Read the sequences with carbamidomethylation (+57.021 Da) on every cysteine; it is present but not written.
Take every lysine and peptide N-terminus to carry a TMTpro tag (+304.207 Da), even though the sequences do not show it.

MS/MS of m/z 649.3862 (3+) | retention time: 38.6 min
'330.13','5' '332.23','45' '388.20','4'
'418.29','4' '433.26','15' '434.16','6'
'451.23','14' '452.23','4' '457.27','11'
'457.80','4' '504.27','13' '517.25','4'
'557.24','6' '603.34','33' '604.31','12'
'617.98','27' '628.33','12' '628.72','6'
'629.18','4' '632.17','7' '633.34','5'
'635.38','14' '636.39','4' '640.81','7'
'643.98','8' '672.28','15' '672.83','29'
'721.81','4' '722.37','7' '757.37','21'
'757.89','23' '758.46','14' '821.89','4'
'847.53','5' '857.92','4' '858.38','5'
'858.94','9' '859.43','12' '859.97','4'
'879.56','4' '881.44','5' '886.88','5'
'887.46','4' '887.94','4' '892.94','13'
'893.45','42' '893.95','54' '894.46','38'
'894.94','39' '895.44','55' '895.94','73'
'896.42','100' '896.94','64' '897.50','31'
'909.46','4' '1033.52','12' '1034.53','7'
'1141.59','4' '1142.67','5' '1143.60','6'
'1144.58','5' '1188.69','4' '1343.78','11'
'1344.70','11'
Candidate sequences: {"QAVPGRPGPFPSK": "99%"}
PTMs: only the fixed ones
Molecular formula: C77[13C]14H146N20[15N]4O22
Calculated monoisotopic mass: 1945.1395 Da
Precursor error: -1.4 ppm
Explained intensity: 23%
Protein match: Protein PRRC2C (PRRC2C, Q9Y520)
Location: 423-435
Species: Homo sapiens
Order not fixed by the main ion series: P4-R6, P7-G8, P9-F10, P11-S12
Fragment matches:
y_1	451.23
y_3	635.38
y_5	879.56
y_7	1033.52
y_7(2+)	517.25
y_10	1343.78
y_10(2+)	672.83
y_11(2+)	721.81
y_12(2+)	757.89
b_1	433.26
b_2	504.27
b_3	603.34
b_6(2+)	457.27
b_1+i	434.16
y_1+i	452.23
b_3+i	604.31
y_3+i	636.39
y_7+i	1034.53
y_10+i	1344.70

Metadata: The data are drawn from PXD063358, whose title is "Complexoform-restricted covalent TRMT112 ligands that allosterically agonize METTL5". The sample under study is from Homo sapiens. Sample details: strain: Ramos; material: cells; extract: streptavidin enrichment of probe-labelled proteins (protein-directed ABPP); method: TMT multiplex, MS3, Orbitrap; multiplexed conditions: DMSO or competitors FWG-1A, FWG-1B, FWG-2A, FWG-2B (50 µM, 3 h) followed by alkyne probes FWG-3A, FWG-3B, FWG-4A, FWG-4B (10 µM, 1 h); fraction: 10. Cleavage enzyme: trypsin. MS2 fragmentation method: CID. Fragments were measured at unit resolution, so match them within 0.5 m/z.